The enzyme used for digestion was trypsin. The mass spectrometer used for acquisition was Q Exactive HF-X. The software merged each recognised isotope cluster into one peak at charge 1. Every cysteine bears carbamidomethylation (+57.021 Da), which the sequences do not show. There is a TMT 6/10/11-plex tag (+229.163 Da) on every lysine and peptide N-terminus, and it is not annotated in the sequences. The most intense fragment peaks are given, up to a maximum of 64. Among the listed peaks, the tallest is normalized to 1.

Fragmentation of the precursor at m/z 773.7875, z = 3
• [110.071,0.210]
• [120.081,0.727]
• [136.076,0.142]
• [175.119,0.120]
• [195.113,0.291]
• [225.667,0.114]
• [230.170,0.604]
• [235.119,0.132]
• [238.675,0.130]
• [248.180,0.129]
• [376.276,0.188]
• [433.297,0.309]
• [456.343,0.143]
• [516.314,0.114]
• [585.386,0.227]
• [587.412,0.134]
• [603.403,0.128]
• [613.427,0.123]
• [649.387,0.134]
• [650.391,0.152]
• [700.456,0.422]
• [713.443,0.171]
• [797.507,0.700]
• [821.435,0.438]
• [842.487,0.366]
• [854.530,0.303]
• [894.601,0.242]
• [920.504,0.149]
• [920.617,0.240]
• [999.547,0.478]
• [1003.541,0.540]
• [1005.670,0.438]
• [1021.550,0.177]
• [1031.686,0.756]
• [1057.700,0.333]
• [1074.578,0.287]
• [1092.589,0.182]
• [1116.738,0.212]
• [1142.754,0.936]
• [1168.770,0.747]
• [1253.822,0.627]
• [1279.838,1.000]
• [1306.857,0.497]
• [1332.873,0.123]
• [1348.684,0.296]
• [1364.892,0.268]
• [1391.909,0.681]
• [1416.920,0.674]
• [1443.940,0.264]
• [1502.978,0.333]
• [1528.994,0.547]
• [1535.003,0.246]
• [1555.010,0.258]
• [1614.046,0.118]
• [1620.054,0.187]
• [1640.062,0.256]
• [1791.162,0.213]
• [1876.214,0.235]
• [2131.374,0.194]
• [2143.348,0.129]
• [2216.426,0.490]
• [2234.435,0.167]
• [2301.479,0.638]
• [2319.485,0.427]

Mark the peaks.
376.276 = y(1); 433.297 = y(2); 603.403 = y(4); 700.456 = y(5); 797.507 = y(6); 854.530 = y(7); 649.387 = b(4); 821.435 = b(6); 920.504 = b(7); 1021.550 = b(8); 1092.589 = b(9); 1003.541 = b(8)-H2O; 1074.578 = b(9)-H2O; 120.081 = imm(F); 230.170 = cleaved tag

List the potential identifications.
- PPPQGDVTALFLGPPGLGK, 99%

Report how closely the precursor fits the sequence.
Computed m/z 773.7874, giving +0.1 ppm error.

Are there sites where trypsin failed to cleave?
Zero missed sites.

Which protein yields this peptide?
Immunity-related GTPase family Q protein (IRGQ, Q8WZA9), residues 2 to 20.

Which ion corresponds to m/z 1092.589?
m/z: 1092.589 | Ion: b(9) | Description: the first 9 residues (PPPQGDVTA), charge 1+